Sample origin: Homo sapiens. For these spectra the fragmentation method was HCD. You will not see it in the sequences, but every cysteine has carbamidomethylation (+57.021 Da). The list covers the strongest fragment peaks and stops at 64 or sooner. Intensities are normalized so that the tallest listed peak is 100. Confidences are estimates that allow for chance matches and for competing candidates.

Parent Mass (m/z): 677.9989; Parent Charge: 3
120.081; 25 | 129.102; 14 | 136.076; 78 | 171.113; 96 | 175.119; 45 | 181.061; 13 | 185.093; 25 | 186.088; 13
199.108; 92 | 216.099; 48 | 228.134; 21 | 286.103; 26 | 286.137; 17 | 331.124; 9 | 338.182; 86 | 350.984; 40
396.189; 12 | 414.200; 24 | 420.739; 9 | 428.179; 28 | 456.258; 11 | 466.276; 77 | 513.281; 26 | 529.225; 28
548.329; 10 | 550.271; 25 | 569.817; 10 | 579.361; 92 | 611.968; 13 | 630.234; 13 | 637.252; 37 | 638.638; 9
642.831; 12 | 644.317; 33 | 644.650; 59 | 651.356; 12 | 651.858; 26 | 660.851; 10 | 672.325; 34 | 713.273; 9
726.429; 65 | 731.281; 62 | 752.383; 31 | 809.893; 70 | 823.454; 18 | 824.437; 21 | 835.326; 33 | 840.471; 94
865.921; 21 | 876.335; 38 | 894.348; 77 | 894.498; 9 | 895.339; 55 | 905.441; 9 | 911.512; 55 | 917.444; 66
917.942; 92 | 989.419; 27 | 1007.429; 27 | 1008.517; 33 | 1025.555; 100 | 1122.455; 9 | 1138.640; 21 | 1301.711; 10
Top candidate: TPSQDSDYINANFIKGVY
Reliability: 0.90
Theoretical neutral mass: 2030.9585 Da
Precursor mass error: +8.0 ppm
Matched intensity: 77%
Taxon: Homo sapiens
Stretches of unproven order: S6-D7, K15-Y18
Fragment matches:
120.081; 25 "imm F" | 129.102; 14 "?" | 136.076; 78 "imm Y" | 171.113; 96 "a2" | 175.119; 45 "?" | 181.061; 13 "?" | 185.093; 25 "int. PS" | 186.088; 13 "int. NA"
199.108; 92 "b2" | 216.099; 48 "int. SQ" | 228.134; 21 "?" | 286.103; 26 "?" | 286.137; 17 "b3" | 331.124; 9 "?" | 338.182; 86 "?" | 350.984; 40 "?"
396.189; 12 "b4-H2O" | 414.200; 24 "b4" | 420.739; 9 "y7^2" | 428.179; 28 "int. PSQD" | 456.258; 11 "y8^2" | 466.276; 77 "y4" | 513.281; 26 "y9^2" | 529.225; 28 "b5"
548.329; 10 "?" | 550.271; 25 "?" | 569.817; 10 "y10^2" | 579.361; 92 "y5" | 611.968; 13 "y16^3" | 630.234; 13 "?" | 637.252; 37 "?" | 638.638; 9 "?"
642.831; 12 "y11-NH3^2" | 644.317; 33 "y17^3" | 644.650; 59 "y17^3 isotope" | 651.356; 12 "y11^2" | 651.858; 26 "?" | 660.851; 10 "?" | 672.325; 34 "prec-NH3^3" | 713.273; 9 "b7-H2O"
726.429; 65 "y6" | 731.281; 62 "b7" | 752.383; 31 "y13^2" | 809.893; 70 "y14^2" | 823.454; 18 "y7-NH3" | 824.437; 21 "?" | 835.326; 33 "?" | 840.471; 94 "y7"
865.921; 21 "?" | 876.335; 38 "b8-H2O" | 894.348; 77 "b8" | 894.498; 9 "y8-NH3" | 895.339; 55 "?" | 905.441; 9 "?" | 911.512; 55 "y8" | 917.444; 66 "y16^2"
917.942; 92 "y16^2 isotope" | 989.419; 27 "b9-H2O" | 1007.429; 27 "b9" | 1008.517; 33 "y9-NH3" | 1025.555; 100 "y9" | 1122.455; 9 "?" | 1138.640; 21 "y10" | 1301.711; 10 "y11"